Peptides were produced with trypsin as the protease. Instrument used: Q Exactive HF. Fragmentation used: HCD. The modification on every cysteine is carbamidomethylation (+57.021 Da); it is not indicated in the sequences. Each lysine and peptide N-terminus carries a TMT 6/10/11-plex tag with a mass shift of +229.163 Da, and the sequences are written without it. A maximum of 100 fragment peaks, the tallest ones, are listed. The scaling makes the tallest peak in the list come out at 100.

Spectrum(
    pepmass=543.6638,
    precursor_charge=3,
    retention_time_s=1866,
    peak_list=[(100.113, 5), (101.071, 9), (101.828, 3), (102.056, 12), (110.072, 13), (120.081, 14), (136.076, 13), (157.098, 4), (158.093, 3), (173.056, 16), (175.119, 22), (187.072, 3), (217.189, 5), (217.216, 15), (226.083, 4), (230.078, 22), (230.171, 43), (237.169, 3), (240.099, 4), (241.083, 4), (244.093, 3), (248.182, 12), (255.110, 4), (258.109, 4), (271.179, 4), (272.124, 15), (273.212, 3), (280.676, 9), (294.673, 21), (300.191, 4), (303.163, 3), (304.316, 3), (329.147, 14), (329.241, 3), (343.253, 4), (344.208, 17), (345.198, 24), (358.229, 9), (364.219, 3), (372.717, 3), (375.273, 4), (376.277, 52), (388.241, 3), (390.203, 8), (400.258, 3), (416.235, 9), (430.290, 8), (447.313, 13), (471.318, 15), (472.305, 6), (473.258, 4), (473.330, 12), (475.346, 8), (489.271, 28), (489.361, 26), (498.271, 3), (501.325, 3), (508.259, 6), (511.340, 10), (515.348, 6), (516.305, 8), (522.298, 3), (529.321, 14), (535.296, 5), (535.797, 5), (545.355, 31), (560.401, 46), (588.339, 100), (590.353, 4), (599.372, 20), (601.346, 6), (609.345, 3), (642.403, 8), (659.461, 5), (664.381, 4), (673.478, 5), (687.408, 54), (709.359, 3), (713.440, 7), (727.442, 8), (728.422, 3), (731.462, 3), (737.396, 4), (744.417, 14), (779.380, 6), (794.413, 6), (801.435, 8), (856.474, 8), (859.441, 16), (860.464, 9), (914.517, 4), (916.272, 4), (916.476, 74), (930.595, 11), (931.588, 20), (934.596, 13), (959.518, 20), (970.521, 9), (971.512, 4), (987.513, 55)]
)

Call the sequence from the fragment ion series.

The precursor m/z of 543.6638 at charge 3+ translates to a neutral mass of 1627.970 Da.

Take water plus a proton (19.018) as the start and read the y series from the C-terminus:
y1 376.277: +357.259 = K(+229.16)
y2 489.361: +113.084 = L/I
y3 560.401: +71.040 = A
y4 659.461: +99.060 = V
Gap from the last y ion to MH+: 969.52 = a gap of unknown composition

b series, read from the N-terminus, starting from a proton (1.007):
b1 358.229: +357.222 = Q with the terminal +229.16
b2 471.318: +113.089 = L/I
b3 599.372: +128.054 = Q
b4 727.442: +128.070 = Q
b5 856.474: +129.032 = E
b6 970.521: +114.047 = N

This spectrum was matched to QLQQENVALK, which has a computed mass of 1627.966 Da. The mass differences alone cannot distinguish L from I.

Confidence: secure, 99%
Peak assignments:
  101.071 Q immonium
  102.056 E immonium
  230.171 tag ion
  344.208 y7+++
  358.229 b1
  376.277 y1
  471.318 b2
  489.361 y2
  560.401 y3
  599.372 b3
  659.461 y4
  727.442 b4
  856.474 b5
  970.521 b6